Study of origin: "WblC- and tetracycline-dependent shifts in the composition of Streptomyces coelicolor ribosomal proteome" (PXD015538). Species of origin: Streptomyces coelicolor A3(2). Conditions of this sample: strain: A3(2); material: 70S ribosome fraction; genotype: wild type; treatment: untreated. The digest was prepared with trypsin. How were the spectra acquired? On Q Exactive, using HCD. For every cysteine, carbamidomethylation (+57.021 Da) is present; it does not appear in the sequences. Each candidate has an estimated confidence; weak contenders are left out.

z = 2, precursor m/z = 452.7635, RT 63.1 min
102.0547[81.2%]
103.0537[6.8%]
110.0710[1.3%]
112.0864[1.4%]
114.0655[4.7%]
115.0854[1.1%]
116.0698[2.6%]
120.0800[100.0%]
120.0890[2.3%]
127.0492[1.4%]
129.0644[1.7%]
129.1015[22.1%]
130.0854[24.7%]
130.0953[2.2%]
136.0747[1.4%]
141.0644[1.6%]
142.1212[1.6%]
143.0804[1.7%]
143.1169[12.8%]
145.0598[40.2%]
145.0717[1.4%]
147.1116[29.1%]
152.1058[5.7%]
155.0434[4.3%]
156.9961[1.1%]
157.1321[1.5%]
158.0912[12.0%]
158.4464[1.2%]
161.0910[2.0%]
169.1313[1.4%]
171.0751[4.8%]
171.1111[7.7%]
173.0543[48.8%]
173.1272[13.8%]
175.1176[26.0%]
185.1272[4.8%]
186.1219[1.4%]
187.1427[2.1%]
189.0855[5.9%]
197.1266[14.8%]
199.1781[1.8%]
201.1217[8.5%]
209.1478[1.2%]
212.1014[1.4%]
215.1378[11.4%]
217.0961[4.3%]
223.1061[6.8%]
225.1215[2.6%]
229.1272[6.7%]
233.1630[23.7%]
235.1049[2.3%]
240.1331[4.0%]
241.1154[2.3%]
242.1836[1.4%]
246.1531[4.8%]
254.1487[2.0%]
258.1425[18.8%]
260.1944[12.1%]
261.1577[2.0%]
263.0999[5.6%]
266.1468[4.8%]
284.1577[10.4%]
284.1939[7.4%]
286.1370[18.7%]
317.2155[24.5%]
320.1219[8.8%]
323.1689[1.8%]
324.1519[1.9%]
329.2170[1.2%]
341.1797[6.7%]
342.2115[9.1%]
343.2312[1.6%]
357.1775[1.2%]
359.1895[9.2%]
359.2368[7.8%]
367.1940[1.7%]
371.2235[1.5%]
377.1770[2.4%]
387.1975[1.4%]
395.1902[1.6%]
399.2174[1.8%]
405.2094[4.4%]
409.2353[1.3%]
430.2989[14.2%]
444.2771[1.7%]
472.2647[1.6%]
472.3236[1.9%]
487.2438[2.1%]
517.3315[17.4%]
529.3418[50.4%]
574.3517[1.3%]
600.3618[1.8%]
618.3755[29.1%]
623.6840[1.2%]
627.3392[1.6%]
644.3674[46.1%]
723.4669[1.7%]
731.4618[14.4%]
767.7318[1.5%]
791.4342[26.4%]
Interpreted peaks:
  175.1176 y1 +R
  246.1531 y2 +A
  359.2368 y3 +L
  472.3236 y4 +L
  529.3418 y5 +G
  644.3674 y6 +D
  791.4342 y7 +F
  261.1577 b2 +IF
  158.0912 y1-NH3
  229.1272 y2-NH3
  342.2115 y3-NH3
  627.3392 y6-NH3
  233.1630 a2
  284.1939 GLL internal
  286.1370 DGL internal
  320.1219 FDG internal
  399.2174 DGLL internal
  112.0864 imm. R-NH3
  120.0800 imm. F
Suggested sequence: IFDGLLAR
Reliability: 99%
Mods: none
Formula: C42H69N11O11
Calculated mass: 903.5178 Da
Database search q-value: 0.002
Protein match: Substrate binding protein (SCO6451, Q9ZBG2)
Taxon: Streptomyces coelicolor
Stretches of unproven order: none